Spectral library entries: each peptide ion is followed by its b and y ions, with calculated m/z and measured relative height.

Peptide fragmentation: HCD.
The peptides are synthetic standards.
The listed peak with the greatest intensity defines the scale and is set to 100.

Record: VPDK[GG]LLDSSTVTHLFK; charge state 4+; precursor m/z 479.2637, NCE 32
147.113 : 35 "y1+"
197.128 : 21 "b2+"
272.666 : 5 "y4++"
277.650 : 2 "b4++"
294.181 : 44 "y2+"
312.155 : 5 "b3+"
323.190 : 11 "y5++"
334.192 : 9 "b5++"
372.724 : 13 "y6++"
390.734 : 4 "b6++"
407.265 : 32 "y3+"
423.248 : 29 "y7++"
448.248 : 3 "b7++"
466.764 : 41 "y8++"
510.280 : 43 "y9++"
544.324 : 35 "y4+"
554.293 : 15 "b4+"
567.793 : 44 "y10++"
605.660 : 9 "y15+++"
624.335 : 13 "y11++"
645.372 : 100 "y5+"
667.377 : 36 "b5+"
680.877 : 3 "y12++"
744.440 : 54 "y6+"
780.461 : 4 "b6+"
845.488 : 43 "y7+"
884.467 : 2 "b15++"
895.488 : 2 "b7+"
932.520 : 24 "y8+"
1019.552 : 12 "y9+"
1134.579 : 10 "y10+"
1247.663 : 2 "y11+"

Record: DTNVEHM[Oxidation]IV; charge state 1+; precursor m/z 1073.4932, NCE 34
217.082 : 5 "b2+"
331.125 : 27 "b3+"
378.206 : 11 "y3+"
430.193 : 33 "b4+"
515.265 : 39 "y4+"
559.236 : 27 "b5+"
644.307 : 8 "y5+"
696.295 : 100 "b6+"
843.330 : 44 "b7+"
857.419 : 3 "y7+"
956.414 : 10 "b8+"

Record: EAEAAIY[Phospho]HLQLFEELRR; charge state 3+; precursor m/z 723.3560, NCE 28
175.119 : 9 "y1+"
201.087 : 24 "b2+"
222.656 : 2 "y3++"
287.177 : 3 "y4++"
330.130 : 14 "b3+"
425.233 : 3 "y6++"
472.204 : 8 "b5+"
481.775 : 4 "y7++"
545.804 : 3 "y8++"
602.346 : 10 "y9++"
670.875 : 24 "y10++"
792.390 : 71 "y11++"
848.932 : 90 "y12++"
884.451 : 100 "y13++"
919.969 : 70 "y14++"
984.491 : 28 "y15++"
1020.009 : 4 "y16++"

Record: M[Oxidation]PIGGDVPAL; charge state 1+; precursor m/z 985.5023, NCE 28
245.095 : 11 "b2+"
300.192 : 45 "y3+"
358.180 : 26 "b3+"
399.260 : 6 "y4+"
415.201 : 7 "b4+"
472.222 : 5 "b5+"
587.249 : 43 "b6+"
628.330 : 6 "y7+"
686.318 : 100 "b7+"
741.414 : 2 "y8+"
783.371 : 2 "b8+"
838.467 : 3 "y9+"
854.408 : 6 "b9+"

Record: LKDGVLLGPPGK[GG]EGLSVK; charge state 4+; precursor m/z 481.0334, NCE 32
147.113 : 13 "y1+"
242.186 : 4 "b2+"
246.181 : 5 "y2+"
313.697 : 2 "b6++"
333.213 : 11 "y3+"
357.213 : 9 "b3+"
375.880 : 1 "y10+++"
414.235 : 4 "b4+"
437.753 : 1 "y7++"
446.297 : 2 "y4+"
466.264 : 3 "y8++"
503.319 : 14 "y5+"
513.303 : 31 "b5+"
514.790 : 48 "y9++"
563.317 : 100 "y10++"
591.828 : 43 "y11++"
626.387 : 37 "b6+"
632.361 : 14 "y6+"
648.370 : 11 "y12++"
704.912 : 2 "y13++"
739.471 : 2 "b7+"
796.493 : 6 "b8+"
874.499 : 4 "y7+"
931.521 : 15 "y8+"
1028.573 : 65 "y9+"
1125.626 : 1 "y10+"
1182.648 : 1 "y11+"

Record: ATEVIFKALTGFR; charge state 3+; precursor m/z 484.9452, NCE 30
173.092 : 36 "b2+"
175.119 : 8 "y1+"
240.632 : 4 "y4++"
302.135 : 13 "b3+"
379.209 : 25 "y3+"
396.740 : 31 "y7++"
401.203 : 7 "b4+"
470.274 : 50 "y8++"
480.257 : 56 "y4+"
514.287 : 4 "b5+"
526.816 : 55 "y9++"
576.350 : 70 "y10++"
593.341 : 40 "y5+"
640.872 : 83 "y11++"
664.378 : 100 "y6+"
691.396 : 29 "y12++"
792.473 : 43 "y7+"
860.488 : 5 "b8+"
939.541 : 52 "y8+"
1052.625 : 11 "y9+"

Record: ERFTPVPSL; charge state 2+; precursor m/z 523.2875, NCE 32
132.102 : 4 "y1+"
219.134 : 12 "y2+"
286.151 : 2 "b2+"
316.187 : 64 "y3+"
433.219 : 1 "b3+"
534.267 : 11 "b4+"
631.320 : 3 "b5+"
730.388 : 100 "b6+"
914.473 : 5 "b8+"

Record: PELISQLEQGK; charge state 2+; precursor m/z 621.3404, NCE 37
147.113 : 4 "y1+"
204.134 : 12 "y2+"
227.103 : 100 "b2+"
332.193 : 19 "y3+"
340.187 : 56 "b3+"
453.271 : 5 "b4+"
461.235 : 15 "y4+"
574.320 : 16 "y5+"
668.361 : 3 "b6+"
702.378 : 4 "y6+"
789.410 : 40 "y7+"
902.494 : 19 "y8+"
1015.578 : 16 "y9+"
1144.621 : 8 "y10+"

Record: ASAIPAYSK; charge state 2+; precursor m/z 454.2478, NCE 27
159.076 : 10 "b2+"
230.114 : 12 "b3+"
234.145 : 2 "y2+"
283.153 : 7 "y5++"
339.695 : 2 "y6++"
343.198 : 5 "b4+"
397.208 : 5 "y3+"
468.245 : 2 "y4+"
565.298 : 100 "y5+"
678.382 : 12 "y6+"
749.419 : 21 "y7+"
836.451 : 5 "y8+"

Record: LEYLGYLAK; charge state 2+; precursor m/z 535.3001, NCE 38
147.113 : 29 "y1+"
218.150 : 63 "y2+"
243.134 : 100 "b2+"
331.234 : 53 "y3+"
406.197 : 11 "b3+"
494.297 : 20 "y4+"
551.319 : 77 "y5+"
576.303 : 2 "b5+"
664.403 : 44 "y6+"
739.366 : 1 "b6+"
827.466 : 52 "y7+"
956.509 : 17 "y8+"

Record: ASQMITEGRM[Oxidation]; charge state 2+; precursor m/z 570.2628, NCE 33
159.076 : 23 "b2+"
166.053 : 74 "y1+"
287.135 : 32 "b3+"
305.137 : 3 "y5++"
379.176 : 24 "y3+"
418.175 : 19 "b4+"
508.218 : 20 "y4+"
531.260 : 4 "b5+"
609.266 : 100 "y5+"
722.350 : 60 "y6+"
853.391 : 50 "y7+"
981.449 : 4 "y8+"

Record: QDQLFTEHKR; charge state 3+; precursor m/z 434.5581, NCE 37
175.119 : 97 "y1+"
220.640 : 32 "y3++"
244.093 : 36 "b2+"
285.161 : 4 "y4++"
303.214 : 36 "y2+"
335.685 : 36 "y5++"
409.219 : 29 "y6++"
440.273 : 81 "y3+"
465.761 : 4 "y7++"
569.315 : 58 "y4+"
670.363 : 100 "y5+"
817.432 : 45 "y6+"
930.516 : 9 "y7+"

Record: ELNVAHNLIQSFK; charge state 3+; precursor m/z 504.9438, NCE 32
147.113 : 35 "y1+"
243.134 : 9 "b2+"
255.140 : 1 "y4++"
294.181 : 29 "y2+"
311.682 : 1 "y5++"
357.177 : 3 "b3+"
381.213 : 44 "y3+"
493.775 : 100 "y8++"
509.272 : 66 "y4+"
529.293 : 95 "y9++"
578.827 : 34 "y10++"
622.356 : 50 "y5+"
635.849 : 56 "y11++"
692.391 : 6 "y12++"
735.440 : 27 "y6+"
778.384 : 1 "b7+"
849.483 : 81 "y7+"
891.468 : 3 "b8+"
986.542 : 26 "y8+"
1057.579 : 21 "y9+"